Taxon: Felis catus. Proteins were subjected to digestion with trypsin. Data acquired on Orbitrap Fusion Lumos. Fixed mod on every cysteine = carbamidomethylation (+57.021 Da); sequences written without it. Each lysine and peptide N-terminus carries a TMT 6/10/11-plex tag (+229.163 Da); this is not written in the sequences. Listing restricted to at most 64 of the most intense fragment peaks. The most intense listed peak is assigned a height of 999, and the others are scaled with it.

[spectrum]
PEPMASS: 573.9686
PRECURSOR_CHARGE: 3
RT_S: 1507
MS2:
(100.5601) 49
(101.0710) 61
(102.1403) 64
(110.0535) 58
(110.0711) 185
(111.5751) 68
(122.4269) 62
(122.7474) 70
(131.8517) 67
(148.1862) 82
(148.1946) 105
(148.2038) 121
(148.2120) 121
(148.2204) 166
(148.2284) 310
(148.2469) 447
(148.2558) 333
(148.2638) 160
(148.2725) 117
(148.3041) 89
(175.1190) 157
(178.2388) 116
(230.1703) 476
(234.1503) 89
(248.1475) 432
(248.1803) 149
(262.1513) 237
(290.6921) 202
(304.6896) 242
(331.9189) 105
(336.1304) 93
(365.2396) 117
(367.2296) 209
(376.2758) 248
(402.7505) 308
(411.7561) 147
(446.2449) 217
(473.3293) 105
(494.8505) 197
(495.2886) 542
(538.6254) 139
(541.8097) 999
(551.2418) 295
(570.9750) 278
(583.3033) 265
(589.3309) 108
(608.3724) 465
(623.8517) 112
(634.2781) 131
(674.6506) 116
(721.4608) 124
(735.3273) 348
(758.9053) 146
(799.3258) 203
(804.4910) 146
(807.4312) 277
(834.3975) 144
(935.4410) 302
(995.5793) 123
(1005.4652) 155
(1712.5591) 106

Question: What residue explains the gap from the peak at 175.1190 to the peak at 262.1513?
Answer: The peaks are 87.0323 apart, matching serine (S) with residue mass 87.0320.

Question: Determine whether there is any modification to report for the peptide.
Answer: Yes. The peptide carries the following: oxidation on M8.

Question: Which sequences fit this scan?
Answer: HQLITVTM(ox)SSDSR
Reliability: secure, 99%

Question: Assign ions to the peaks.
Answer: {"175.1190": "y1 +R", "262.1513": "y2 +S", "551.2418": "y5 +SSD", "799.3258": "y7 +TM(ox)", "367.2296": "b1 +H", "495.2886": "b2 +Q", "248.1475": "b2 2+", "608.3724": "b3 +L", "304.6896": "b3 2+", "721.4608": "b4 +I", "411.7561": "b5 2+ +T", "634.2781": "y6-CH4SO", "735.3273": "y7-CH4SO", "834.3975": "y8-CH4SO", "935.4410": "y9-CH4SO", "804.4910": "b5-H2O", "402.7505": "b5-H2O 2+", "101.0710": "Imm-Q", "110.0711": "Imm-H", "230.1703": "intact tag"}

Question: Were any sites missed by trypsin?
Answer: Zero.

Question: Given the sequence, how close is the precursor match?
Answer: Against the calculated m/z of 573.9681, the error is +0.9 ppm.

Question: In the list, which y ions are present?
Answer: y1, y2, y5 and y7.

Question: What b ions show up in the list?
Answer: b1, b2, b3, b4 and b5.